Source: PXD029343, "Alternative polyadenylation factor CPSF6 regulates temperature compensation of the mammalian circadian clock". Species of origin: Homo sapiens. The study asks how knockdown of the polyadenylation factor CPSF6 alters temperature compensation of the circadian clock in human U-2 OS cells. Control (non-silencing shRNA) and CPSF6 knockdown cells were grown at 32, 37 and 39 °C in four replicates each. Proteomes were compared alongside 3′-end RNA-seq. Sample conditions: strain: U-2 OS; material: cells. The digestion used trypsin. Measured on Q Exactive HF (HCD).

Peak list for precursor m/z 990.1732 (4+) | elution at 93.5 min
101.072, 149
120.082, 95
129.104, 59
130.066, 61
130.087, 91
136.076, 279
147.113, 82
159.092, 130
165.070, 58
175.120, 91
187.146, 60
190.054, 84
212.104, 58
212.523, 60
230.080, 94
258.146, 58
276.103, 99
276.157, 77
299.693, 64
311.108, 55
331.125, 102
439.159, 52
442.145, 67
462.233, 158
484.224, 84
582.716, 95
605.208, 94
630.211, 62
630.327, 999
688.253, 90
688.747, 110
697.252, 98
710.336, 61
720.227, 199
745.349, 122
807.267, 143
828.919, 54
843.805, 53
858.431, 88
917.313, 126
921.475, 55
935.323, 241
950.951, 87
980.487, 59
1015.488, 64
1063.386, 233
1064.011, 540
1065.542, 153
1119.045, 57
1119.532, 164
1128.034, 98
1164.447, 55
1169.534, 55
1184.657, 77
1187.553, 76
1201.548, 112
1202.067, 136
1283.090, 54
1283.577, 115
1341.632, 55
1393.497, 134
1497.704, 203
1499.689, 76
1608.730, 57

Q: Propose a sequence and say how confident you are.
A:
  [+42.0106]-M[+15.9949]DHYDSQQTNDYM[+15.9949]QPEEDWDRDLLLDPAWEK (99%)

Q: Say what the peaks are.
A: y5 630.327, y17^2+ 1064.011, immonium Y 136.076, b7 935.323, b8 1063.386, b5 720.227, y18-17^2+ 1119.532, y3 462.233, immonium Q 101.072, b6 807.267, b11 1393.497, immonium W 159.092, b7-18 917.313, y6 745.349, y19^2+ 1201.548, b11-17^2+ 688.747, int DSQ 331.125, int M[+15.9949]Q 276.103, y18^2+ 1128.034, b11^2+ 697.252, b9^2+ 582.716, b4 605.208, int ND 230.080, y1-17 130.087, b11-18^2+ 688.253, y7 858.431, y15^2+ 950.951, b1 190.054, int PAWE 484.224, y1 147.113, y2 276.157, b3 442.145, y16^2+ 1015.488, y2-17^2+ 130.066, y1-18 129.104, y2-18 258.146, y18-18^2+ 1119.045, b9 1164.447, int YM[+15.9949] 311.108, y20^2+ 1283.090, y13^2+ 828.919